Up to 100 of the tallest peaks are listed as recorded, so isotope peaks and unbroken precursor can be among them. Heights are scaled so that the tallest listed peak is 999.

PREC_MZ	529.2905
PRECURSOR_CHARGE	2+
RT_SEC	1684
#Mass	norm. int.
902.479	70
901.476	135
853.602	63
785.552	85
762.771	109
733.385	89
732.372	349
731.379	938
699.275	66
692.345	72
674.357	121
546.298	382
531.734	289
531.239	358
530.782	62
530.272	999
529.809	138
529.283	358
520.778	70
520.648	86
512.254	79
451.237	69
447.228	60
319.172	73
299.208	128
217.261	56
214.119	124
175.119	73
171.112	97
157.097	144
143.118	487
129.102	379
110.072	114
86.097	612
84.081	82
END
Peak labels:
175.119  y1 +R
319.172  y3 +SG
546.298  y6 +GAV
674.357  y7 +Q
731.379  y8 +G
901.476  y10 +GI
157.097  b2 +GV
214.119  b3 +G
129.102  a2
520.778  precursor-17^2
143.118  GI-28 internal
171.112  GI internal
86.097  Imm-L/I
902.479  y10 M+1
Ranked matches:
* GVGIGQGAVSGR: confident
Calculated monoisotopic mass: 1056.5676 Da
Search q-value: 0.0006
Protein match: Pyruvate kinase 2 (pyk2, P73534)
Neutral mass: 1056.566 Da
Stretches of unproven order: G1-V2, G7-V9, S10-G11

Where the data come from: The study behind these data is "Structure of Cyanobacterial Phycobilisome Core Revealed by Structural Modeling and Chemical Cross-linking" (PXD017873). This one is from Synechocystis sp. PCC 6803 substr. GT-S. Experimental condition: treatment: BS3 chemical cross-linking. The peptides come from proteins digested with trypsin. Which instrument? Q Exactive HF.